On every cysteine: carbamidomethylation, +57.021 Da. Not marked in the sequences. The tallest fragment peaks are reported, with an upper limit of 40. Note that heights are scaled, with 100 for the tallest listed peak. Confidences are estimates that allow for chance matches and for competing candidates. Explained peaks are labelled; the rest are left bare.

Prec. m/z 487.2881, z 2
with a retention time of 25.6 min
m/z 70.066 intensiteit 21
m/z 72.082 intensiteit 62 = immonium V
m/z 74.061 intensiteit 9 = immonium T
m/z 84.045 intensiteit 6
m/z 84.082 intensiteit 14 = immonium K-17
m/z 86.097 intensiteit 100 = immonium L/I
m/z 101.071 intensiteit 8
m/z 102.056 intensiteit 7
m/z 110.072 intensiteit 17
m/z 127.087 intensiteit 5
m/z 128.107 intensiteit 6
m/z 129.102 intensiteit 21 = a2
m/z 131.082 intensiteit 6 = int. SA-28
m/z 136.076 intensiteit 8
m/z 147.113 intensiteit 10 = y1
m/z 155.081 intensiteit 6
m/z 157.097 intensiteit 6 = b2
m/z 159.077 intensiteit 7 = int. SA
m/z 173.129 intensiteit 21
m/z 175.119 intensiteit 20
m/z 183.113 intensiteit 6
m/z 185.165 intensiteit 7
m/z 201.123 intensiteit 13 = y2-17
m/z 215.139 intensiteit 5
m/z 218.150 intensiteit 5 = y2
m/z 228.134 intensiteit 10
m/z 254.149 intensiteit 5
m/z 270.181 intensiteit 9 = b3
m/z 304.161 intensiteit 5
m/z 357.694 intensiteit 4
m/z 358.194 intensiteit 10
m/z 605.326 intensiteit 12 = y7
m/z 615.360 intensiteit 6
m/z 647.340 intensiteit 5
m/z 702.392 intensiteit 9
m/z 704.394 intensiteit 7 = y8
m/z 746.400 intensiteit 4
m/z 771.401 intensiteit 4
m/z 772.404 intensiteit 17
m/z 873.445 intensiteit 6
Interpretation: VGLVSAAGTAK
Chance of being right: 99%
Competing matches: none
Mass error: +1.3 ppm
Intensity explained: 55%
Cleavages seen: 5 of 10
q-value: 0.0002
Protein's organism: Myxococcus xanthus
Residues whose order the peaks leave open: V1-G2, S5-T9

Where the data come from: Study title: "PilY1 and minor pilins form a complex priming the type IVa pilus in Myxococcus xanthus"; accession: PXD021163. The material is from Myxococcus xanthus DK 1622. Recorded for this sample: strain: DK1622 derivative. Digestion: trypsin. Data were collected on Q Exactive.